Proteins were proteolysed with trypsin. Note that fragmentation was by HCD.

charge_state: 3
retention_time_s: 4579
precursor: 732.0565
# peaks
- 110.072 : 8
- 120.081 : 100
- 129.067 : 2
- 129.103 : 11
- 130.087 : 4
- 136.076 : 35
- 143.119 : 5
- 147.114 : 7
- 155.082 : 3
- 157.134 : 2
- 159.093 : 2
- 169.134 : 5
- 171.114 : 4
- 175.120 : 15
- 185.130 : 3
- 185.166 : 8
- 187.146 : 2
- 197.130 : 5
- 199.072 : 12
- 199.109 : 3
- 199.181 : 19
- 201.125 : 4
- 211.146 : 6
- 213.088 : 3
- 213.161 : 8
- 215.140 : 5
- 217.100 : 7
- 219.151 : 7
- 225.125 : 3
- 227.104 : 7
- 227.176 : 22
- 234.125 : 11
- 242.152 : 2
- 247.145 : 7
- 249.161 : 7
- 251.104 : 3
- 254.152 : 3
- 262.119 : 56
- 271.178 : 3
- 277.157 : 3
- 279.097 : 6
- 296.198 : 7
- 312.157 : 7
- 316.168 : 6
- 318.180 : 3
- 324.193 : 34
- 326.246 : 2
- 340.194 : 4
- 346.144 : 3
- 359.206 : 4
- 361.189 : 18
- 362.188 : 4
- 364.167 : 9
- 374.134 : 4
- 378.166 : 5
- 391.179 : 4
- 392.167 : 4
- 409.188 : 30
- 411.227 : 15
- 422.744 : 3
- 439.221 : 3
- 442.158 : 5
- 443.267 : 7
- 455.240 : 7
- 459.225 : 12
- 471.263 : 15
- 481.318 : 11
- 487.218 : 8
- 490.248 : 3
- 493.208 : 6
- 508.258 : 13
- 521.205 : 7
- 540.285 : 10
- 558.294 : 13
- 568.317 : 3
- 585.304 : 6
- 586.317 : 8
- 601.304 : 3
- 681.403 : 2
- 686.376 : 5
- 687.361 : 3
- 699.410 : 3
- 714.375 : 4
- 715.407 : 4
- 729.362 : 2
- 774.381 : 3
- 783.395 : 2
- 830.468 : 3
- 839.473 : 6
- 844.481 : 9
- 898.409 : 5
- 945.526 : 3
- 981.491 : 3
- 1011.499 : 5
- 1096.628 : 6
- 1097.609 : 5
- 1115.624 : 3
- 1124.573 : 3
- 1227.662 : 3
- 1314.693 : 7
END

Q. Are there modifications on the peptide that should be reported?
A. No, none to report.

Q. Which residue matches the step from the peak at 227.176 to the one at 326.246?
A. For a gap of 99.070, the match is valine (V), with residue mass 99.068.

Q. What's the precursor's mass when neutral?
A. It comes to 2193.148 Da, via (m/z − 1.00728) × 3.

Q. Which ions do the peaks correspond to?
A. 147.114 (y1+), 318.180 (y3+), 455.240 (y4+), 568.317 (y5+), 681.403 (y6+), 839.473 (y8+), 1096.628 (y11+), 1227.662 (y12+), 1314.693 (y13+), 227.176 (b2+), 326.246 (b3+), 129.103 (y1-H2O+), 130.087 (y1-NH3+), 199.181 (a2+), 110.072 (imm. H), 136.076 (imm. Y)

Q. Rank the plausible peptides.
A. LLVYDYISMGSLSALLHGNK [high]

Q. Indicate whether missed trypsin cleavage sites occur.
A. No.

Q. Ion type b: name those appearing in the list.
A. b2 and b3.

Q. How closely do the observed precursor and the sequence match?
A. The expected m/z is 732.0574, making the error -1.2 ppm.

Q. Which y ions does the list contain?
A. y1, y3, y4, y5, y6, y8, y11, y12 and y13.